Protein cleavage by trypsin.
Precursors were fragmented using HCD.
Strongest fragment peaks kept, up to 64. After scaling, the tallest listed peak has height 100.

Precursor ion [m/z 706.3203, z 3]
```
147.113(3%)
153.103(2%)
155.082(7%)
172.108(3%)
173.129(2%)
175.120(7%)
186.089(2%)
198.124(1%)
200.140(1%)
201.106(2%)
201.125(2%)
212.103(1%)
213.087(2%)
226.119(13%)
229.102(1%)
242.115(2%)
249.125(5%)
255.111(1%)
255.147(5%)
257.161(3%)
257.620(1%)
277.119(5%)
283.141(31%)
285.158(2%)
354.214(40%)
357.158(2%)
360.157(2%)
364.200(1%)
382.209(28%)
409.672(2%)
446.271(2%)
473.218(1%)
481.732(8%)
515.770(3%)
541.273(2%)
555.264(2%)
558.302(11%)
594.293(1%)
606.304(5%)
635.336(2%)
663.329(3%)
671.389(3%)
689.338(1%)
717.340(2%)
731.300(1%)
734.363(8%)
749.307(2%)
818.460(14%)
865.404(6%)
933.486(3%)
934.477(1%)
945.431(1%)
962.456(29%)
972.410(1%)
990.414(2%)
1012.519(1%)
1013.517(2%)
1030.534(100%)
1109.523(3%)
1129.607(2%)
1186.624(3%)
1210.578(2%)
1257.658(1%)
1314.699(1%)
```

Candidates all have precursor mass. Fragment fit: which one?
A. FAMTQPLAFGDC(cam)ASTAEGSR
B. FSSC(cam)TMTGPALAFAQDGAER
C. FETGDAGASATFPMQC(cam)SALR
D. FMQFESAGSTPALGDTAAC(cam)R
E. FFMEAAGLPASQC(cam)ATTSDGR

(C)

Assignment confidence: 0.99
Annotated peaks:
175.120  y1
249.125  a2
277.119  b2
357.158  internal PMQ
360.157  b3-H2O
446.271  y4
473.218  y8-NH3^2
481.732  y8^2
555.264  y9^2
606.304  y5
717.340  y6-NH3
731.300  b8-H2O
734.363  y6
749.307  b8
865.404  y7
945.431  y8-NH3
962.456  y8
990.414  b11-H2O
1109.523  y9
1210.578  y10